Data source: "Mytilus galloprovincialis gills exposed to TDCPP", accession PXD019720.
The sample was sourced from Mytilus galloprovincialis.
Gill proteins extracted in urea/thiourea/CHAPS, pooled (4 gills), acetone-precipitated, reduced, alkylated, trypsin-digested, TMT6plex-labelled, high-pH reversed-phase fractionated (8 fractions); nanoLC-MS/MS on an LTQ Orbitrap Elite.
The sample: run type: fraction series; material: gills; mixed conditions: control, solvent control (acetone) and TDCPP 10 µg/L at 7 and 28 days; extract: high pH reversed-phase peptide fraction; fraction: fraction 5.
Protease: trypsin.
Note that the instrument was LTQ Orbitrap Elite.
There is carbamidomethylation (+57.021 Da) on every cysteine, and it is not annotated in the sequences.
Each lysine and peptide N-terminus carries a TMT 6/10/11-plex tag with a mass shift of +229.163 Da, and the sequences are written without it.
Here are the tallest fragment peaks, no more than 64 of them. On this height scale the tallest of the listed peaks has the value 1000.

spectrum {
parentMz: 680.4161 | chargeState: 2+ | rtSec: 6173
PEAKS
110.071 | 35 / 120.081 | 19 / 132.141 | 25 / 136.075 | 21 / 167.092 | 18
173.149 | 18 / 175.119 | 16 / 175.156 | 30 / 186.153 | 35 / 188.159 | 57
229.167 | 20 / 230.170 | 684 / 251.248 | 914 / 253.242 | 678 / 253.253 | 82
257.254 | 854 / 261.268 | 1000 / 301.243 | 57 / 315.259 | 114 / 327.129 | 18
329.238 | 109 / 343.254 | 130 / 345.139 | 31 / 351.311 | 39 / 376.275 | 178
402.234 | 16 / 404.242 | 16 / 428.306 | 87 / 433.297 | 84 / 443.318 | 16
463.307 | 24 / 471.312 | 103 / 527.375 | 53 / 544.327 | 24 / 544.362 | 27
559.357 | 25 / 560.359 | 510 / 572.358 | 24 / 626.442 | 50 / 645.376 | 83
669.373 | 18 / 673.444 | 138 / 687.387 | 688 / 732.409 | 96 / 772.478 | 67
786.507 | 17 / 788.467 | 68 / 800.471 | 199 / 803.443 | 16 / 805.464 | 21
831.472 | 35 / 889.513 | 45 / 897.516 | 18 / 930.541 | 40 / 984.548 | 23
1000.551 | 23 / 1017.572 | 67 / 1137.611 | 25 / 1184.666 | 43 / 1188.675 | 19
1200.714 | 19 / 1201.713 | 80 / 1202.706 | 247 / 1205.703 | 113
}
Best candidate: LQTDIPSK
Confidence: 0.99
Elemental formula: C55[13C]8H108N12[15N]2O18 | Monoisotopic mass: 1358.8175 Da | Precursor error: +0.1 ppm | Explained intensity: 38% | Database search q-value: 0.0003 | Species: Mytilus galloprovincialis | Order taken from the database: none
What each peak is:
- 230.170: whole tag
- 315.259: a1
- 327.129: int. QTD-H2O
- 343.254: b1
- 345.139: int. QTD
- 376.275: y1
- 443.318: a2
- 463.307: y2
- 471.312: b2
- 544.362: a3
- 560.359: y3
- 572.358: b3
- 669.373: b4-H2O
- 673.444: y4
- 687.387: b4
- 772.478: a5
- 788.467: y5
- 800.471: b5
- 889.513: y6
- 897.516: b6
- 984.548: b7
- 1000.551: y7-NH3
- 1017.572: y7